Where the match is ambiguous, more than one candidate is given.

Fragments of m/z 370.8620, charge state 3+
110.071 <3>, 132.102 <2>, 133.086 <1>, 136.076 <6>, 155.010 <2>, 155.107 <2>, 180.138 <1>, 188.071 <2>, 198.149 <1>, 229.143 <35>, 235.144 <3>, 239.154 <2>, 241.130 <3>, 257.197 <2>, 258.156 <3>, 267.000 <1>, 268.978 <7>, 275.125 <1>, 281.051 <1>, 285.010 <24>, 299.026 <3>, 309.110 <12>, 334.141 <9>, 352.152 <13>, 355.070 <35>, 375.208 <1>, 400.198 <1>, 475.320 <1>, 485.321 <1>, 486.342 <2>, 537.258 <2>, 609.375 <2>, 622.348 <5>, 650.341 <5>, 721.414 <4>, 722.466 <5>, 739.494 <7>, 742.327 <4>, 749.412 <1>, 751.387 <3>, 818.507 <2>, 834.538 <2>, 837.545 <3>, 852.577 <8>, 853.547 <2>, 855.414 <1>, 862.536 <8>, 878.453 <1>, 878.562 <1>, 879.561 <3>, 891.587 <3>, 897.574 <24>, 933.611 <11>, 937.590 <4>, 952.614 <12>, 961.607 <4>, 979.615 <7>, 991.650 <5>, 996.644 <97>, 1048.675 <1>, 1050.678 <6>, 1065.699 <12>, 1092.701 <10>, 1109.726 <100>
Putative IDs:
- IAALHRDEW (prob. 90%)
Modifications: none
Chemical formula: C50H75N15O14
Cleavages seen: 3 of 8
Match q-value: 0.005
Fragment assignments: 334.141: y2, 742.327: y5, 855.414: y6, 110.071: Imm-H

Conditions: Origin (species): Homo sapiens. Sample conditions: material: primary tumor tissue (colon); clinical group: colorectal adenocarcinoma; extract: HLA class I peptides (W6/32 immunoprecipitation). The peptides went into the measurement without being digested by a protease. Measurements were performed with Orbitrap Ascend as the instrument.